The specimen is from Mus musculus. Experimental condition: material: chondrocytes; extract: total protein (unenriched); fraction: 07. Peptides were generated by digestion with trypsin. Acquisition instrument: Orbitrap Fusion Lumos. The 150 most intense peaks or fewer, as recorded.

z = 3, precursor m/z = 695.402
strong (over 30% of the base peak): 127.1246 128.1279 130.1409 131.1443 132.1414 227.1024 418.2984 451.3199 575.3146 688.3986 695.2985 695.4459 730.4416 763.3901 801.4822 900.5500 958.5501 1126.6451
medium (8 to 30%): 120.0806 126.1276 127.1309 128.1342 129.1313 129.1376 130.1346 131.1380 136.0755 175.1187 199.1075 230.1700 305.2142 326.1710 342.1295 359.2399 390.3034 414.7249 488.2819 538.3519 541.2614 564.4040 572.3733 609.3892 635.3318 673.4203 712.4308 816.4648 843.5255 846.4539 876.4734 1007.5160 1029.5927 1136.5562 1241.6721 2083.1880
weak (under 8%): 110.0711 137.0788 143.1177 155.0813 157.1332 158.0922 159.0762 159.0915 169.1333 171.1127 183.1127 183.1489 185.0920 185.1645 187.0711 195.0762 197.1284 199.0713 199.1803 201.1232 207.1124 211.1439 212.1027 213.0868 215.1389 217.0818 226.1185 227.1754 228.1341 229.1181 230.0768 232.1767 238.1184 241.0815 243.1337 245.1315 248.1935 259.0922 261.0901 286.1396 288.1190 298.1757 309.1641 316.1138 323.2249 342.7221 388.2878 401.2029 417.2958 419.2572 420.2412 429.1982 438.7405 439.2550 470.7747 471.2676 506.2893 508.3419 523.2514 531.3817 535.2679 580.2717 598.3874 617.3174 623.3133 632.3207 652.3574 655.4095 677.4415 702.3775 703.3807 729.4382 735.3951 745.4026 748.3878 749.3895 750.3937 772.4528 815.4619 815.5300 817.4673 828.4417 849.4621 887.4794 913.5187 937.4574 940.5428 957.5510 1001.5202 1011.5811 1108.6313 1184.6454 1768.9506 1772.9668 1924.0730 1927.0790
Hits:
1) (+304.21)-LPGTGIDPEVLLSEAIR	secure, 99%
PTMs: a TMTpro tag on the N-terminus
Formula: C87[13C]7H159N21[15N]2O29
Calculated mass: 2083.1850 Da
Bond coverage: 14 of 16
Protein: Protein O-mannosyl-transferase TMEM260 (Tmem260, Q8BMD6)
Residues whose order the peaks leave open: P2-G3, A15-I16
Marked peaks: [(418.2984, "b1"), (1126.6451, "y10"), (801.4822, "y7"), (730.4416, "b5"), (688.3986, "y6"), (958.5501, "b7"), (900.5500, "y8"), (227.1024, "internal PE"), (132.1414, "reporter ion"), (128.1279, "reporter ion"), (131.1443, "reporter ion"), (575.3146, "y5"), (127.1246, "reporter ion"), (130.1409, "reporter ion"), (129.1313, "reporter ion"), (129.1376, "reporter ion"), (130.1346, "reporter ion"), (128.1342, "reporter ion"), (127.1309, "reporter ion"), (131.1380, "reporter ion"), (126.1276, "reporter ion"), (305.2142, "tag ion"), (1029.5927, "y9"), (390.3034, "a1"), (326.1710, "internal IDP"), (175.1187, "y1"), (712.4308, "b5-H2O"), (541.2614, "internal PGTGID"), (1241.6721, "y11"), (199.1075, "internal PE-CO"), (843.5255, "b6"), (342.1295, "internal DPE"), (572.3733, "b3"), (359.2399, "y3"), (673.4203, "b4"), (488.2819, "y4"), (655.4095, "b4-H2O"), (213.0868, "internal DP"), (286.1396, "internal GID"), (143.1177, "internal GI-CO"), (229.1181, "internal ID"), (201.1232, "internal LS"), (288.1190, "internal SEA"), (1108.6313, "y10-H2O"), (439.2550, "internal PEVL"), (171.1127, "internal GI"), (199.1803, "internal LL-CO"), (1184.6454, "b9"), (185.0920, "internal DP-CO"), (401.2029, "internal LSEA"), (815.5300, "a6"), (217.0818, "internal SE"), (159.0762, "internal GT"), (1011.5811, "y9-H2O"), (183.1127, "internal LS-H2O"), (155.0813, "internal PG"), (158.0922, "y1-NH3"), (940.5428, "b7-H2O"), (199.0713, "internal SE-H2O"), (227.1754, "internal LL")]